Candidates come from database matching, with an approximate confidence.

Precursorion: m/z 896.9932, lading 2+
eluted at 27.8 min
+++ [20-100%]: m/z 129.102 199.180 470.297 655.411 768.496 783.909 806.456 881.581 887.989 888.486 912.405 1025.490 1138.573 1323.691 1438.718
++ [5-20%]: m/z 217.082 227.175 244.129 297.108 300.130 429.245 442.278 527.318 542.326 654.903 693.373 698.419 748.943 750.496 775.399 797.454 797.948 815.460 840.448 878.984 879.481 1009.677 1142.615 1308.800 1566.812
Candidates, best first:
1) LIKDGKLIKNNASTDY 0.99
Molecular formula: C79H133N21O26; Explained intensity: 80%; Backbone bonds with an ion: 13 of 15; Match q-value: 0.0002; Taxon: Homo sapiens; Stretches of unproven order: N10-A12
Ion assignments: {"y2": 297.108, "y8": 912.405, "y9": 1025.490, "y10": 1138.573, "y12": 1323.691, "y13": 1438.718, "y14": 1566.812, "y14^2": 783.909, "y15^2": 840.448, "b2": 227.175, "b4": 470.297, "b5": 527.318, "b6": 655.411, "b7": 768.496, "b8": 881.581, "b9": 1009.677, "b12": 1308.800, "b12^2": 654.903, "b13^2": 698.419, "b14^2": 748.943, "b15^2": 806.456, "y14-NH3^2": 775.399, "b15-H2O^2": 797.454, "b15-NH3^2": 797.948, "a2": 199.180, "p-H2O^2": 887.989, "p-NH3^2": 888.486, "int. TD": 217.082, "int. KD": 244.129, "int. NNA": 300.130, "int. KDGK": 429.245}

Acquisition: The sample was prepared from Homo sapiens. Sample conditions: strain: HEK 293T; extract: chymotrypsin digest. Proteins were proteolysed with chymotrypsin. Instrument: Q Exactive, HCD.